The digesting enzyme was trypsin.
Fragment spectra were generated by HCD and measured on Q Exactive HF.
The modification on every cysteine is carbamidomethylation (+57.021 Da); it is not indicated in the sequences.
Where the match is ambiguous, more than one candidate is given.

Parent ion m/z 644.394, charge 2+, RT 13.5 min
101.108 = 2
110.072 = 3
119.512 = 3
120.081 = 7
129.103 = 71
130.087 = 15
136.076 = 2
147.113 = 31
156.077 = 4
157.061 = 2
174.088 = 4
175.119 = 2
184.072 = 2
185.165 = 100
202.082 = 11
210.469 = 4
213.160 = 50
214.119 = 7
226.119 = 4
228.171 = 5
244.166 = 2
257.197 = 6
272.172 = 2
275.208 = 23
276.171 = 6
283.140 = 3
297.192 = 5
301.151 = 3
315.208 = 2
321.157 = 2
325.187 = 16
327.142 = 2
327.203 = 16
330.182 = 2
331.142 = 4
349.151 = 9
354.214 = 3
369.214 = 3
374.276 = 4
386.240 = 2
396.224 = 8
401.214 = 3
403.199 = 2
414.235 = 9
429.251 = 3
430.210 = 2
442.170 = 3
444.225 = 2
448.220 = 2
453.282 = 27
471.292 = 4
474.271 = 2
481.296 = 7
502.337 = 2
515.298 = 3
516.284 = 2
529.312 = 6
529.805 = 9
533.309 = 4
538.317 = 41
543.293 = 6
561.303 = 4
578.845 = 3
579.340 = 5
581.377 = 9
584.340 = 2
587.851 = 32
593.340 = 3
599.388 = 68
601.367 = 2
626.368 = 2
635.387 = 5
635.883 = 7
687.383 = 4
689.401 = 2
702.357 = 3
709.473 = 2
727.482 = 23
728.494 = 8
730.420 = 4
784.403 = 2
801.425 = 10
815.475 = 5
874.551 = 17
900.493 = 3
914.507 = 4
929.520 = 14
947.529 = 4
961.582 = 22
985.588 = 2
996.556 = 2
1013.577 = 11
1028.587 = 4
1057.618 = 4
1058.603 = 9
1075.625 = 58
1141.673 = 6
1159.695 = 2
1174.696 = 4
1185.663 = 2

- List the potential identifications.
    IVNSFKPGAVKK - 0.99

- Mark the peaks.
  147.113 (y1), 275.208 (y2), 374.276 (y3), 502.337 (y5), 599.388 (y6), 727.482 (y7), 874.551 (y8), 961.582 (y9), 481.296 (y9++), 1075.625 (y10), 538.317 (y10++), 1174.696 (y11), 587.851 (y11++), 213.160 (b2), 327.203 (b3), 414.235 (b4), 561.303 (b5), 689.401 (b6), 914.507 (b9), 1013.577 (b10), 1141.673 (b11), 129.103 (y1-H2O), 130.087 (y1-NH3), 257.197 (y2-H2O), 1057.618 (y10-H2O), 1058.603 (y10-NH3), 529.312 (y10-H2O++), 529.805 (y10-NH3++), 578.845 (y11-H2O++), 579.340 (y11-NH3++), 396.224 (b4-H2O), 543.293 (b5-H2O), 996.556 (b10-NH3), 185.165 (a2), 386.240 (a4), 533.309 (a5), 985.588 (a10), 635.387 (prec-H2O++), 635.883 (prec-NH3++), 174.088 (internal NS-CO), 184.072 (internal NS-H2O), 202.082 (internal NS), 214.119 (internal VN), 226.119 (internal PGA), 228.171 (internal VK), 276.171 (internal FK), 283.140 (internal VNS-H2O), 301.151 (internal VNS), 325.187 (internal PGAV), 331.142 (internal NSF-H2O), 349.151 (internal NSF), 354.214 (internal KPGA), 448.220 (internal VNSF), 453.282 (internal PGAVK), 101.108 (imm. K), 120.081 (imm. F)

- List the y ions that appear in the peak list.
  y1, y2, y3, y5, y6, y7, y8, y9, y10 and y11.

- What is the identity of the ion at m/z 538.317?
  The identity of the m/z 538.317 peak is y10++: the last 10 residues (NSFKPGAVKK), charge 2+.

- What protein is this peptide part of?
  Myophilin-like isoform X1 (LOC116302598, A0A6P8IMJ4, Actinia tenebrosa), residues 68 to 79.